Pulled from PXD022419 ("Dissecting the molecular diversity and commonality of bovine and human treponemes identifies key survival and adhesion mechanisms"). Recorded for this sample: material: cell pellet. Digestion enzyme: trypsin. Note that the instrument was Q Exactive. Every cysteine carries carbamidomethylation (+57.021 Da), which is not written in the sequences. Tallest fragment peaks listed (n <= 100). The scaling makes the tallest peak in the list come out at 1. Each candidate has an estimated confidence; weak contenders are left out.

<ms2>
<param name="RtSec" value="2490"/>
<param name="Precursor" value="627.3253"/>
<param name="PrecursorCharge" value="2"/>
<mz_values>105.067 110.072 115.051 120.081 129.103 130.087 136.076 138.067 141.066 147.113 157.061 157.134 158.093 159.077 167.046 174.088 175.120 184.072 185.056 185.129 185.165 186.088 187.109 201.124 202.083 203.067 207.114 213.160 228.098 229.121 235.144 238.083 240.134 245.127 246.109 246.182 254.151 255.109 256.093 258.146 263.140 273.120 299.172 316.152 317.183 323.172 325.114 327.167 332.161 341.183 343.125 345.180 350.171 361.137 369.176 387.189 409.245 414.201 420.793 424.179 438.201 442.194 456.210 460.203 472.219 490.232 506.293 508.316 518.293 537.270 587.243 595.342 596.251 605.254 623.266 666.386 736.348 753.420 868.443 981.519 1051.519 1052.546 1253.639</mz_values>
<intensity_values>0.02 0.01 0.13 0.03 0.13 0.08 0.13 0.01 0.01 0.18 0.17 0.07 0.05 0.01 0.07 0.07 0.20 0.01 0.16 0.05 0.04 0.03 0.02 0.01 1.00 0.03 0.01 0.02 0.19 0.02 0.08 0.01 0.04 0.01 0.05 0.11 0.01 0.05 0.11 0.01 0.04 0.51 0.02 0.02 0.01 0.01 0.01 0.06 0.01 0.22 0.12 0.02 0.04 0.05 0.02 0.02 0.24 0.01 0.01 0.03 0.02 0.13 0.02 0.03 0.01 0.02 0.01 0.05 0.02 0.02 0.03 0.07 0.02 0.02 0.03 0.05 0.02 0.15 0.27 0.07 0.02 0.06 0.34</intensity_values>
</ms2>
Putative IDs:
1) SNALDSASVYVK: secure, 99%
Chemical formula: C54H88N14O20
Explained intensity: 73%
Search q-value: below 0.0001
Annotated peaks: 129.103 y1-H2O | 130.087 y1-NH3 | 136.076 imm. Y | 141.066 internal SA-H2O | 147.113 y1 | 157.134 internal AL-CO | 158.093 internal NA-CO | 159.077 internal SA | 174.088 a2 | 184.072 b2-H2O | 185.056 b2-NH3 | 185.129 internal AL | 186.088 internal NA | 187.109 internal SV | 201.124 internal LD-CO | 202.083 b2 | 203.067 internal DS | 228.098 internal SAS-H2O | 229.121 internal LD | 235.144 internal VY-CO | 240.134 internal ASV-H2O | 245.127 a3 | 246.109 internal SAS | 246.182 y2 | 255.109 b3-H2O | 256.093 b3-NH3 | 258.146 internal ASV | 263.140 internal VY | 273.120 b3 | 299.172 internal NAL | 316.152 internal LDS | 332.161 internal SVY-H2O | 345.180 internal SASV | 350.171 internal SVY | 361.137 internal DSAS | 369.176 b4-NH3 | 387.189 internal ALDS | 409.245 y3 | 414.201 internal NALD | 508.316 y4 | 595.342 y5 | 666.386 y6 | 753.420 y7 | 868.443 y8 | 981.519 y9 | 1253.639 precursor